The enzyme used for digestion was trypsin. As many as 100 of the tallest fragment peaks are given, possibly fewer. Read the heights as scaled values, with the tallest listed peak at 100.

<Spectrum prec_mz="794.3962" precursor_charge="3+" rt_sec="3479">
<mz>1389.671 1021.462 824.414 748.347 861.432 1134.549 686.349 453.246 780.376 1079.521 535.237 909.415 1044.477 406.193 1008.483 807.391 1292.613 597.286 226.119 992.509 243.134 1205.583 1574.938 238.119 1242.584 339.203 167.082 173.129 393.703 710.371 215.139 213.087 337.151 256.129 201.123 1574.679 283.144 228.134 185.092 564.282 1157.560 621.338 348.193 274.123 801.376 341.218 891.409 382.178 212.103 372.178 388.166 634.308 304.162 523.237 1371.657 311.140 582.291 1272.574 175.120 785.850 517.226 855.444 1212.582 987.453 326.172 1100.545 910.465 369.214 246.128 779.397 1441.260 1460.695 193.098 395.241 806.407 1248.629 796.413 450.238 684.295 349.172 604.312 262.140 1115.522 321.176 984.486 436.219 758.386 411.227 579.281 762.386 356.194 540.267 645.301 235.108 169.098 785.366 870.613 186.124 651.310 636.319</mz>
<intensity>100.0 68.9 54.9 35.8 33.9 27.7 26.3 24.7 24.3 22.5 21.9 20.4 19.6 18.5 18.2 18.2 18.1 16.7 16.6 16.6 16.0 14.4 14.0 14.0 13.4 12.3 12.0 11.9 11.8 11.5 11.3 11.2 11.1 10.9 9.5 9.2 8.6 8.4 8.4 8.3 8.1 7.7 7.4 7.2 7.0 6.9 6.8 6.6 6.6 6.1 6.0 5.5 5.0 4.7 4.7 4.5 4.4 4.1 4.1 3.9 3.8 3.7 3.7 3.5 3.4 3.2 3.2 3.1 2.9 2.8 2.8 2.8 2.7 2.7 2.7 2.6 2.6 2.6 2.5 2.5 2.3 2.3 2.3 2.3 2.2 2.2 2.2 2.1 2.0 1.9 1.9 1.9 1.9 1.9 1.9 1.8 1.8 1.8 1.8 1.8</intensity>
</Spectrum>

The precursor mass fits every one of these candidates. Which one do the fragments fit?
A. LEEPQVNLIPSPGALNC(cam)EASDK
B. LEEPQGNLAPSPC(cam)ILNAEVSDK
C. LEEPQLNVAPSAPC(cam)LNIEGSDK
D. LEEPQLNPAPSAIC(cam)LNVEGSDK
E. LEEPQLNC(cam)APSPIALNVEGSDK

D fits best. Match counts for b and y ions: 6 for A, 6 for B, 11 for C, 19 for D and 14 for E.

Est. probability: 99%
Peak labels: {"167.082": "int PS-H2O", "169.098": "int PA", "185.092": "int PS", "212.103": "int NP", "215.139": "a2", "226.119": "int PQ", "228.134": "int LN", "238.119": "int APS-H2O", "243.134": "b2", "246.128": "int IC(cam)-CO", "256.129": "int APS", "262.140": "y2", "274.123": "int IC(cam)", "339.203": "int PQL", "349.172": "y3", "356.194": "int QLN", "369.214": "int PSAI", "372.178": "b3", "388.166": "int C(cam)LN", "406.193": "y4", "453.246": "int PQLN", "517.226": "y5-H2O", "535.237": "y5", "579.281": "b5-H2O", "597.286": "b5", "621.338": "int PQLNPA", "634.308": "y6", "710.371": "b6", "748.347": "y7", "806.407": "b7-H2O", "807.391": "b7-NH3", "824.414": "b7", "861.432": "y8", "992.509": "b9", "1021.462": "y9", "1134.549": "y10", "1205.583": "y11", "1292.613": "y12", "1371.657": "y13-H2O", "1389.671": "y13", "1460.695": "y14"}
Likely also present: GYPDIGWDPVEGER, charge 2, m/z 795.37; its peaks: y1 175.120, y2 304.162, y6 686.349, y7 801.376, y8 987.453, y9 1044.477, y10 1157.560